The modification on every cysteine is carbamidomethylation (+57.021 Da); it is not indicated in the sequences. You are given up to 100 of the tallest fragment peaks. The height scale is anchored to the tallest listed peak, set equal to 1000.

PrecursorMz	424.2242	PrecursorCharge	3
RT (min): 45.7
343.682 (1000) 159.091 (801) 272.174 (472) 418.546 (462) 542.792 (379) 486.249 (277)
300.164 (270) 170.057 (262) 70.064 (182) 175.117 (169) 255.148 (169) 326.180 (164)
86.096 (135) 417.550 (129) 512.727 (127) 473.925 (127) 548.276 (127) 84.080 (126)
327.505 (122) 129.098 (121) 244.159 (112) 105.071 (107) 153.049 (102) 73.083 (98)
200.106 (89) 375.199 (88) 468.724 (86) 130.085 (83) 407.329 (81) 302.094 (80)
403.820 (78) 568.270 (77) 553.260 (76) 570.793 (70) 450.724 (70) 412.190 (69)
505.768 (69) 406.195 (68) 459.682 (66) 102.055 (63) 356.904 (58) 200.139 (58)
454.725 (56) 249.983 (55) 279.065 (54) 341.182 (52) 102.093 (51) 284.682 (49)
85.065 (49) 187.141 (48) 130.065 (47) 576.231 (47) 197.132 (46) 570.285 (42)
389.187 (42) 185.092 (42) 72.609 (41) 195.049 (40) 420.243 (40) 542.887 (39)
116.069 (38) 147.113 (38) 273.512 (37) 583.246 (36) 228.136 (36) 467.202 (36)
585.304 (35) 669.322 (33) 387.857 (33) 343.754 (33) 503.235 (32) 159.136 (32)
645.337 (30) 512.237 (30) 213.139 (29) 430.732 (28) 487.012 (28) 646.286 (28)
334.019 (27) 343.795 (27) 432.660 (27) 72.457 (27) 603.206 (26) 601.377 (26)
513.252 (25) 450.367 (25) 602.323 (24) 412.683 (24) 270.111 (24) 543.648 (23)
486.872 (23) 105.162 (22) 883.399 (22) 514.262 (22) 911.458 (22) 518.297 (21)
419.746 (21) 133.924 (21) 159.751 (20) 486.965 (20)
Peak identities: 175.117 [y1] | 343.682 [y5^2] | 486.249 [y8^2] | 542.792 [y9^2] | 585.304 [b5] | 272.174 [a2] | 418.546 [precursor-NH3^3] | 70.064 [imm P] | 86.096 [imm L/I] | 102.055 [imm E] | 159.091 [imm W]
Call: WLAVDPERER - 95%
Calculated mass: 1269.6466 Da
Mass error: +3.3 ppm
Bonds covered: 4 of 9
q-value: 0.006
Measured neutral mass: 1269.651 Da
Residues the ladder does not order: A3-D5, P6-E9

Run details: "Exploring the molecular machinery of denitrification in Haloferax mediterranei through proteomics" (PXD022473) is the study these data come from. This sample is of Haloferax mediterranei ATCC 33500 origin. Conditions of this sample: strain: R-4 (ATCC 33500); material: membrane fraction (detergent micelles); genotype: wild type; treatment: anaerobic with 50 mM nitrate (denitrifying); time: 6 days anaerobic incubation; medium: 20% salt water with 0.5% yeast extract; extract: Triton X-100 solubilised membrane proteins; method: reversed-phase peptide LC, positive ESI QTOF, Auto MS/MS. Digestion was done with trypsin. Ions fragmented via CID.